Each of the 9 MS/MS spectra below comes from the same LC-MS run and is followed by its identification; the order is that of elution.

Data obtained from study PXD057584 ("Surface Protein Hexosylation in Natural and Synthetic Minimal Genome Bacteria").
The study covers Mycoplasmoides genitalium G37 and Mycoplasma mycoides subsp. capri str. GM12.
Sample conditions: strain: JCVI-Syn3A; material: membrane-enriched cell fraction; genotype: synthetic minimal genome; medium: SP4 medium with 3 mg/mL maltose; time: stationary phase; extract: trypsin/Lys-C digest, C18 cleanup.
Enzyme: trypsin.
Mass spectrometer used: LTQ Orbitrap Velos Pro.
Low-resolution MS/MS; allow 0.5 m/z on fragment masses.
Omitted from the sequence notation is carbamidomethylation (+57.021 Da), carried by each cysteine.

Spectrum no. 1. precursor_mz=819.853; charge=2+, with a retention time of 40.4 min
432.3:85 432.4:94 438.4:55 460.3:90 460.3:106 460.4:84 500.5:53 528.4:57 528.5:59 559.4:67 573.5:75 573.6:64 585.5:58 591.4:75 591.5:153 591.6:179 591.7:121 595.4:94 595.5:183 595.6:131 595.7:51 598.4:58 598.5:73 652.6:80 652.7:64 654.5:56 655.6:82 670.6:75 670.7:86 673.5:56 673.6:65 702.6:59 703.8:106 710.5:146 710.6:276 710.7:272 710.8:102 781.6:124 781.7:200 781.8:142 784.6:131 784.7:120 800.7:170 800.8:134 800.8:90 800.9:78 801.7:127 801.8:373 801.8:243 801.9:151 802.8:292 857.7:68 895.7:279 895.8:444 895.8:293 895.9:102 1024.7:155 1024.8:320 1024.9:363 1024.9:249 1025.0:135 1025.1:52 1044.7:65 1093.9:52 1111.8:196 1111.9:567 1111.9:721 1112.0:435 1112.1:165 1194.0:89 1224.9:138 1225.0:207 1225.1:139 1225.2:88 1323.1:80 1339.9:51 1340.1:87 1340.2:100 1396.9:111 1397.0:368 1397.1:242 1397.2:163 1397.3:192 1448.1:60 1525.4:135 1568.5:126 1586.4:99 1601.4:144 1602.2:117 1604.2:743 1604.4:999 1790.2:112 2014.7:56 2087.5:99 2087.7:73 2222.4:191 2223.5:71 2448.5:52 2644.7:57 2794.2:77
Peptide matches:
* NQGDLSENADYDAAR (prob. 0.90)
Mods: none | Share of listed intensity explained: 21% | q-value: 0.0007
Annotated peaks:
- y(4), 432.4
- a(5), 500.5
- b(5), 528.5
- y(5), 595.5
- b(6)-NH3, 598.5
- y(12)^2+, 670.7
- y(6), 710.6
- y(7), 781.7
- y(8), 895.8
- y(9), 1024.9
- b(10), 1044.7
- y(10)-H2O, 1093.9
- y(10), 1111.9
- y(11), 1225.0
- y(12), 1339.9
- y(13), 1397.0

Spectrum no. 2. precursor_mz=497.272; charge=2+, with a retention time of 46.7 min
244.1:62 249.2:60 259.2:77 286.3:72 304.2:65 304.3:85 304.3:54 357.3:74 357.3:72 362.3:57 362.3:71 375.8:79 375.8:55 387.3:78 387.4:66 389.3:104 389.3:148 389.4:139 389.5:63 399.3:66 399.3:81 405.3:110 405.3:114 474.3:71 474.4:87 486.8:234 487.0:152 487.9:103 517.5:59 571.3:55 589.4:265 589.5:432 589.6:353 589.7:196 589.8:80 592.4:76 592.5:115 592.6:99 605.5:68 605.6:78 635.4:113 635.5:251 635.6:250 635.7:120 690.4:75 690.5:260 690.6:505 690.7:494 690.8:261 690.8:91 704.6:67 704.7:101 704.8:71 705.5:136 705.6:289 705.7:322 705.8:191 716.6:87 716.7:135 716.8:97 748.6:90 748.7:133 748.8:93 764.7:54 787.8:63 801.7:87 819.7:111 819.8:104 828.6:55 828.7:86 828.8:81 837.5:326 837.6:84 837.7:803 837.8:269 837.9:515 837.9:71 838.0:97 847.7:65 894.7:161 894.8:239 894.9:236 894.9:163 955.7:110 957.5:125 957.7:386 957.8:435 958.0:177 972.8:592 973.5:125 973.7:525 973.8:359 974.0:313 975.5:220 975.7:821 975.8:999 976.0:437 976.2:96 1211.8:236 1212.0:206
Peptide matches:
* VGFTSLNQK (prob. 0.90)
Mods: none | Share of listed intensity explained: 15% | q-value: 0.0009
Annotated peaks:
- b(3), 304.3
- b(4)-H2O, 387.3
- y(3), 389.3
- b(4), 405.3
- b(5)-H2O, 474.4
- y(5), 589.5
- b(6), 605.6
- y(6), 690.6
- y(7)-H2O or a(8), 819.7
- y(7), 837.7
- b(8), 847.7
- y(8), 894.8

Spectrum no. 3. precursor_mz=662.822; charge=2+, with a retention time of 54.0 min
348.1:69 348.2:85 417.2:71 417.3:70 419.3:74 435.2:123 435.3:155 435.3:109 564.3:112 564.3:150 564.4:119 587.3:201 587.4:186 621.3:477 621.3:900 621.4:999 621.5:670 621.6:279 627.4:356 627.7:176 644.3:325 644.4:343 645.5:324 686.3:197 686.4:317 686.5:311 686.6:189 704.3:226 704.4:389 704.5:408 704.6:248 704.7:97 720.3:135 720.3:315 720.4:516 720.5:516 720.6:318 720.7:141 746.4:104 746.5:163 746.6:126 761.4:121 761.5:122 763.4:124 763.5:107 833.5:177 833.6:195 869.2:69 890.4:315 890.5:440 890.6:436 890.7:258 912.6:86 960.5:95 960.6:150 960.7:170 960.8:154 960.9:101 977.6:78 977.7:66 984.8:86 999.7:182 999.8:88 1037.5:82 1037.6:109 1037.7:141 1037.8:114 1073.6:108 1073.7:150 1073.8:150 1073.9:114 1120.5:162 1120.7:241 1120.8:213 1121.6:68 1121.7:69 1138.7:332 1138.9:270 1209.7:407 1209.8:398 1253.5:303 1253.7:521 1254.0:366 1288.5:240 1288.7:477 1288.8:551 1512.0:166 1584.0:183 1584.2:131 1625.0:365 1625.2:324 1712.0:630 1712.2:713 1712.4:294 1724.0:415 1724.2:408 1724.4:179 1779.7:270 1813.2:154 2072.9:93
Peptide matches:
* GETFGLVGESGSGK (prob. 0.90)
Mods: none | Share of listed intensity explained: 18% | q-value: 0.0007
Annotated peaks:
- y(4), 348.2
- b(4) or y(5), 435.2
- y(6), 564.3
- b(6)-H2O, 587.3
- y(7), 621.4
- b(7)-H2O, 686.4
- b(7), 704.5
- y(8), 720.4
- b(8), 761.5
- y(9), 833.6
- y(10), 890.5
- b(10), 977.6
- y(11), 1037.7
- y(12)-H2O, 1120.7
- y(12), 1138.7

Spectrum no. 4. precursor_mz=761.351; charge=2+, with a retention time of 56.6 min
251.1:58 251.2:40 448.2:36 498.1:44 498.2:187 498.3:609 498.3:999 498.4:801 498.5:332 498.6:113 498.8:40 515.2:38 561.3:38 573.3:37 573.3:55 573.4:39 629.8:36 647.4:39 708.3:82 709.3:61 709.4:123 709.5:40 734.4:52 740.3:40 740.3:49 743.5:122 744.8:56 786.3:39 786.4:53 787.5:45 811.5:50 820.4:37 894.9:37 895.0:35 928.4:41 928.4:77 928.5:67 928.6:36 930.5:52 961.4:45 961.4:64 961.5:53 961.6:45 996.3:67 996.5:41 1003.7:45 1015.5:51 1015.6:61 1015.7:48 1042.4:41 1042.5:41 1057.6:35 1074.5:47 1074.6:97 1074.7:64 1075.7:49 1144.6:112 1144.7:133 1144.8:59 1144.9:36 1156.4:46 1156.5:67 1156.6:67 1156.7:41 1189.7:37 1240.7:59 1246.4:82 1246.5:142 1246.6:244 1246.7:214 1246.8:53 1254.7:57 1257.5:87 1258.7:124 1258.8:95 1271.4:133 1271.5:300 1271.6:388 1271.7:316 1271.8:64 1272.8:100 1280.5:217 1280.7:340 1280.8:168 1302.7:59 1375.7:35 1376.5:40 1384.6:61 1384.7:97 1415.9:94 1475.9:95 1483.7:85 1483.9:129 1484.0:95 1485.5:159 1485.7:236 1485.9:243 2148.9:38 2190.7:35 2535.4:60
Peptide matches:
* HIDNNYGFLGDEK (prob. 0.90)
Mods: none | Share of listed intensity explained: 14% | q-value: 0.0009
Annotated peaks:
- b(2), 251.1
- y(4), 448.2
- y(5), 561.3
- y(6), 708.3
- b(6)-NH3, 740.3
- a(7), 786.4
- y(8), 928.4
- b(8), 961.4
- y(9), 1042.4
- b(9)-NH3, 1057.6
- b(9), 1074.6
- y(10), 1156.5
- b(11), 1246.6
- y(11)-NH3, 1254.7
- y(11), 1271.6
- b(12), 1375.7
- y(12), 1384.7

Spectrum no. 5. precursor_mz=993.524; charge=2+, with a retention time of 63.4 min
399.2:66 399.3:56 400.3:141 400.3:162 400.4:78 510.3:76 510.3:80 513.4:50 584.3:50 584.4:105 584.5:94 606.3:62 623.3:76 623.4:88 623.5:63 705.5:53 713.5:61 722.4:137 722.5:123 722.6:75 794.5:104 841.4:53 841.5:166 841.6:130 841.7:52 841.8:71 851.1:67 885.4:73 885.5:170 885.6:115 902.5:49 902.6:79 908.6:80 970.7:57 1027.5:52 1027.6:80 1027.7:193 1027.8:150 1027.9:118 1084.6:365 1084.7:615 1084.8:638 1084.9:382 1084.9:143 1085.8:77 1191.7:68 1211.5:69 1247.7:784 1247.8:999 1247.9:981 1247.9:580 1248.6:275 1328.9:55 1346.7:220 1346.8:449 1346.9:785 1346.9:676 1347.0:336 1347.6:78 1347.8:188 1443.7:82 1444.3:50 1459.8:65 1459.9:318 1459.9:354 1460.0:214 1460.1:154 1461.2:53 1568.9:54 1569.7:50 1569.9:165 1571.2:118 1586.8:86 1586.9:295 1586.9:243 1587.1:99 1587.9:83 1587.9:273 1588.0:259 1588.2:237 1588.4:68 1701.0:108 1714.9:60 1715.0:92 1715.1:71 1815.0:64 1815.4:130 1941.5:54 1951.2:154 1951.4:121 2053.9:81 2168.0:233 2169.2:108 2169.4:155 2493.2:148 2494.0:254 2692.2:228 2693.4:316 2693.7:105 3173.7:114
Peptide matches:
* GNNIQIVYGGEQEAIKPR (prob. 0.90)
Mods: none | Share of listed intensity explained: 31% | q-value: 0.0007
Annotated peaks:
- b(4), 399.2
- y(3), 400.3
- b(5)-NH3, 510.3
- y(4), 513.4
- y(5), 584.4
- b(6)-NH3, 623.4
- y(6), 713.5
- b(7)-NH3, 722.4
- y(14)^2+, 794.5
- y(7), 841.5
- y(15)^2+, 851.1
- b(8)-NH3, 885.5
- b(8), 902.6
- y(8), 970.7
- y(9), 1027.7
- y(10), 1084.8
- y(11), 1247.8
- y(12)-H2O, 1328.9
- y(12), 1346.9
- y(13), 1459.9
- b(15)-H2O, 1568.9
- b(15)-H2O M+1, 1569.7
- b(15)-NH3 or y(14)-H2O, 1569.9
- b(15), 1586.9
- y(14), 1588.0
- y(15), 1701.0
- b(16), 1715.0
- y(16), 1815.4

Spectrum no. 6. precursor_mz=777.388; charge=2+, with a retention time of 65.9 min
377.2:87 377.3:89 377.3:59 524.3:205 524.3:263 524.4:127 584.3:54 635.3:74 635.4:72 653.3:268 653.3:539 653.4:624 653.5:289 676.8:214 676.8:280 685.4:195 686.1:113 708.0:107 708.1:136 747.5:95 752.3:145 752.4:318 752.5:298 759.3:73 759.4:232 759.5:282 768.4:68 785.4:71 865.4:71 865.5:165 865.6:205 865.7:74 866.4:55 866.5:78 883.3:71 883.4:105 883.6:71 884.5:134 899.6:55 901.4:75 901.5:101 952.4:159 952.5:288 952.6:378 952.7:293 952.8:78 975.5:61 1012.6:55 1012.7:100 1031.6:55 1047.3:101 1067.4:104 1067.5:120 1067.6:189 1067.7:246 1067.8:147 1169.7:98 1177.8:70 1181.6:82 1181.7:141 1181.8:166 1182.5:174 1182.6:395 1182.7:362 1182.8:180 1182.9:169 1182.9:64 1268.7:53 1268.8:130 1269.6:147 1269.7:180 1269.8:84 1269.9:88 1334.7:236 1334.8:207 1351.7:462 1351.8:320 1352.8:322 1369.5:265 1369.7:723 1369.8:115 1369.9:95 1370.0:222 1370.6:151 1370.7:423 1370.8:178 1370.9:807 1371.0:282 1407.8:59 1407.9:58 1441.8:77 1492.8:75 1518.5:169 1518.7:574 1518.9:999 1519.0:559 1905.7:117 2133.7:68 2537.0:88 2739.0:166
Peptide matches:
* IATSNDSLVEFTEK (prob. 0.99)
Mods: none | Share of listed intensity explained: 21% | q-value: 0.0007
Annotated peaks:
- y(3), 377.3
- y(4), 524.3
- b(6)-H2O, 584.3
- y(5)-H2O, 635.3
- y(5), 653.4
- y(12)^2+, 685.4
- y(6), 752.4
- parent-H2O^2+, 768.4
- b(8)-NH3, 785.4
- y(7), 865.6
- b(9)-H2O, 883.4
- b(9)-NH3, 884.5
- b(9), 901.5
- y(8), 952.6
- b(10)-H2O, 1012.7
- y(9), 1067.7
- b(11), 1177.8
- y(10), 1181.8
- y(11), 1268.8
- y(12), 1369.7
- b(13), 1407.8

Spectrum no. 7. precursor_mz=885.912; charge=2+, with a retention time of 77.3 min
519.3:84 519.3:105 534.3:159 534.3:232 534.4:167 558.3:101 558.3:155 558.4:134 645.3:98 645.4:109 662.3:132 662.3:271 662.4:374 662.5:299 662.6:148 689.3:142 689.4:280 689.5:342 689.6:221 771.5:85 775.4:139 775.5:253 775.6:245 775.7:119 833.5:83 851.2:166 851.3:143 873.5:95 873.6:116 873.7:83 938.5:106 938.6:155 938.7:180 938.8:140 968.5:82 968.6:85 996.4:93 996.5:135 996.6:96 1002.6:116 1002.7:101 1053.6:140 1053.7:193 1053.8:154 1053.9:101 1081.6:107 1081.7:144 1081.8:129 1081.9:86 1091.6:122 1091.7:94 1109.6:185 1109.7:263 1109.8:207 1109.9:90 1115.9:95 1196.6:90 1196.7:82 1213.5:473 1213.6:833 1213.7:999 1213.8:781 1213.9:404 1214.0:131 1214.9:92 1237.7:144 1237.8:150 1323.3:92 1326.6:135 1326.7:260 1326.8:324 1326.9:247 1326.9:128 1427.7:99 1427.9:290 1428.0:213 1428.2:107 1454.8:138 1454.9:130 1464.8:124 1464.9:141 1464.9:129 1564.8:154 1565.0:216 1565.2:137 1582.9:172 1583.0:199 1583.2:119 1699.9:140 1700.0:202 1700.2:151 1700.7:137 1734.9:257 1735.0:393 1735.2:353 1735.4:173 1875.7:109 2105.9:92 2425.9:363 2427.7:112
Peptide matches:
* STQQICDYIQNICK (prob. 0.90)
Mods: only the fixed ones | Share of listed intensity explained: 23% | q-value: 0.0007
Annotated peaks:
- y(4), 534.3
- b(5), 558.3
- y(5)-NH3, 645.4
- y(5), 662.4
- y(6), 775.5
- b(7), 833.5
- y(7), 938.7
- b(8), 996.5
- y(8), 1053.7
- b(9)-H2O, 1091.6
- b(9), 1109.7
- y(9)-NH3, 1196.6
- y(9), 1213.7
- b(10), 1237.8
- y(10), 1326.8
- y(11), 1454.8
- b(12), 1464.9
- y(12)-H2O, 1564.8
- y(12), 1583.0

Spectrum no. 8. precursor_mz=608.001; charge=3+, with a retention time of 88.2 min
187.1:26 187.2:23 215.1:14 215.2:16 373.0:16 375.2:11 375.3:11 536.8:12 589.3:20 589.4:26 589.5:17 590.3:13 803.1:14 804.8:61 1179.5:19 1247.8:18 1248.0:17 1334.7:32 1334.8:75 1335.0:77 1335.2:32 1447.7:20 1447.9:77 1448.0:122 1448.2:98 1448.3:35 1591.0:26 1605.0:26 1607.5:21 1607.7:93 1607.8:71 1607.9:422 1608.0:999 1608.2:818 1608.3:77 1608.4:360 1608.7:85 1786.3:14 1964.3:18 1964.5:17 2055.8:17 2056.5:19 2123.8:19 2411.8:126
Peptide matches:
* TICISINDQLIHGIPK (prob. 0.90)
Mods: only the fixed ones | Share of listed intensity explained: 33% | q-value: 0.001
Annotated peaks:
- a(2), 187.1
- b(2), 215.2
- b(3), 375.3
- y(14)^2+, 804.8
- y(11), 1247.8
- y(12), 1335.0
- y(13), 1448.0
- y(14)-NH3, 1591.0
- y(14), 1608.0

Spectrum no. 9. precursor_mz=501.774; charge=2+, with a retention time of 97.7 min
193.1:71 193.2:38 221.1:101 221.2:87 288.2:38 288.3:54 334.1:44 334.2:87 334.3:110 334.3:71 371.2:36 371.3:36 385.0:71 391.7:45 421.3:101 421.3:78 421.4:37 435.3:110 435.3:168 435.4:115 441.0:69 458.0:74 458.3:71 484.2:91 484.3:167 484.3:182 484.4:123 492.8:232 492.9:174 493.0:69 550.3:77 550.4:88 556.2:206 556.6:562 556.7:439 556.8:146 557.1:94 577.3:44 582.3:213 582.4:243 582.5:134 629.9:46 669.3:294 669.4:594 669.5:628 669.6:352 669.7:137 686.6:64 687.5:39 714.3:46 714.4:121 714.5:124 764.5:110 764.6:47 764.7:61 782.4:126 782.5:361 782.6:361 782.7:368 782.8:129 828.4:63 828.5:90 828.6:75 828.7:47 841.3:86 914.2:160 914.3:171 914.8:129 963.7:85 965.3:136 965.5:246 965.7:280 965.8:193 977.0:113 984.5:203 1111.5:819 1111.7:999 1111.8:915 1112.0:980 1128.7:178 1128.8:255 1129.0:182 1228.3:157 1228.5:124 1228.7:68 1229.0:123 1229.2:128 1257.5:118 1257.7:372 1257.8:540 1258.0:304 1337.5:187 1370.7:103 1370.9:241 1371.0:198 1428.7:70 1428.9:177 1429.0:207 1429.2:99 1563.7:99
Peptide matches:
* GYLSFFLR (prob. 0.90)
Mods: none | Share of listed intensity explained: 13% | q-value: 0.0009
Annotated peaks:
- a(2), 193.1
- b(2), 221.1
- y(2), 288.3
- b(3), 334.3
- y(6)^2+, 391.7
- b(4), 421.3
- y(3), 435.3
- parent-H2O^2+, 492.8
- b(5)-H2O, 550.4
- y(4), 582.4
- y(5), 669.5
- y(6)-H2O, 764.5
- y(6), 782.7
- b(7), 828.5